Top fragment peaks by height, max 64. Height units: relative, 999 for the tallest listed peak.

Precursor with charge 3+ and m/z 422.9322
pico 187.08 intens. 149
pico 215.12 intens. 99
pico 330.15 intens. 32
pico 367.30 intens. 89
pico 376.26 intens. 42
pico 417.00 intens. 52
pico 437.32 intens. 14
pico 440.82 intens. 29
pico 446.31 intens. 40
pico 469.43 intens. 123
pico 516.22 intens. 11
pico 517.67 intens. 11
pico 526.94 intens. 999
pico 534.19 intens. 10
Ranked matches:
1. TLDGFK[TMT6plex]K[TMT6plex] (confident, 99%)
Theoretical neutral mass: 1265.7749 Da; Matched intensity: 98%; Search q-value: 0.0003; From protein: Protein disulfide-isomerase (P4HB, P07237); Protein positions: 462-468; Protein's organism: Homo sapiens; Observed mass: 1265.775 Da
Marked peaks: 187.08 = a2, 215.12 = b2, 330.15 = b3, 367.30 = y2(2+), 376.26 = y1, 417.00 = precursor-H2O(3+), 440.82 = y3(2+), 446.31 = b6(2+), 469.43 = y4(2+), 526.94 = y5(2+), 534.19 = b5

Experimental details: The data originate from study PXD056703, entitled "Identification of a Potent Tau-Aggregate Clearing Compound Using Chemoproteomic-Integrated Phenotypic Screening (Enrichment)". organism=Homo sapiens. Peptides were produced with trypsin as the protease. MS instrument: Orbitrap Fusion Lumos | fragmentation: CID. Fragment masses are of low resolution, good to about 0.5 m/z.